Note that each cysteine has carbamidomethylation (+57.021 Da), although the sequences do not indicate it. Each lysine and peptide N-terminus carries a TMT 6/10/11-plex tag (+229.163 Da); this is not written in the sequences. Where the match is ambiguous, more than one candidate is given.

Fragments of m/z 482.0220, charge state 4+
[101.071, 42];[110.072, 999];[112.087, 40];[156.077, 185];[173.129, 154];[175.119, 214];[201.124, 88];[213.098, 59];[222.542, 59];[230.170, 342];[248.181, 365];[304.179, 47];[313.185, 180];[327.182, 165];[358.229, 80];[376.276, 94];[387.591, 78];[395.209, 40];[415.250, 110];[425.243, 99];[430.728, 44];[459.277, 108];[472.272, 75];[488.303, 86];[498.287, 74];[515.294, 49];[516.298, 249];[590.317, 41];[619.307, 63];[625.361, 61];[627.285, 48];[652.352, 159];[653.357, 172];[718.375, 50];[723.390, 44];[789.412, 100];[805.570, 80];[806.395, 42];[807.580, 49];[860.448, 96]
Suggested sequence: QGTHITVVAHSRPVGH
Probability correct: 0.99
Modifications: only the fixed ones | Calculated mass: 1924.0594 Da | Error: -0.3 ppm | Backbone bonds with an ion: 9 of 15 | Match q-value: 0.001 | Protein match: Pyruvate dehydrogenase E1 component subunit beta, mitochondrial (Pdhb, Q9D051) | Organism: Mus musculus | Observed mass: 1924.059 Da | Cleavage: one end was not made by the enzyme | Residues the ladder does not order: I5-V8, S11-V14
Annotation:
[101.071, 42] imm Q;[110.072, 999] imm H;[112.087, 40] imm R-NH3;[156.077, 185] y1;[173.129, 154] int(TV-CO);[175.119, 214] ?;[201.124, 88] int(TV);[213.098, 59] y2;[222.542, 59] ?;[230.170, 342] cleaved tag;[248.181, 365] ?;[304.179, 47] ?;[313.185, 180] ?;[327.182, 165] b4 2+;[358.229, 80] b1;[376.276, 94] ?;[387.591, 78] ?;[395.209, 40] y7 2+;[415.250, 110] b2;[425.243, 99] b10 3+;[430.728, 44] y8 2+;[459.277, 108] ?;[472.272, 75] ?;[488.303, 86] a3;[498.287, 74] b3-H2O;[515.294, 49] ?;[516.298, 249] b3;[590.317, 41] ?;[619.307, 63] ?;[625.361, 61] a4;[627.285, 48] ?;[652.352, 159] y6;[653.357, 172] b4;[718.375, 50] ?;[723.390, 44] ?;[789.412, 100] y7;[805.570, 80] ?;[806.395, 42] ?;[807.580, 49] ?;[860.448, 96] y8

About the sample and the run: This one is from Mus musculus. Left ventricles homogenized and sonicated, trypsin digested, TMT 10-plex labelled, high-pH reversed-phase fractionated; nanoLC on Easy-nLC, 120 min gradient, Q-Exactive HF DDA top 15. Sample conditions: strain: C57BL/6J; material: heart left ventricle. Proteins were proteolysed with trypsin. Fragmentation mode: HCD.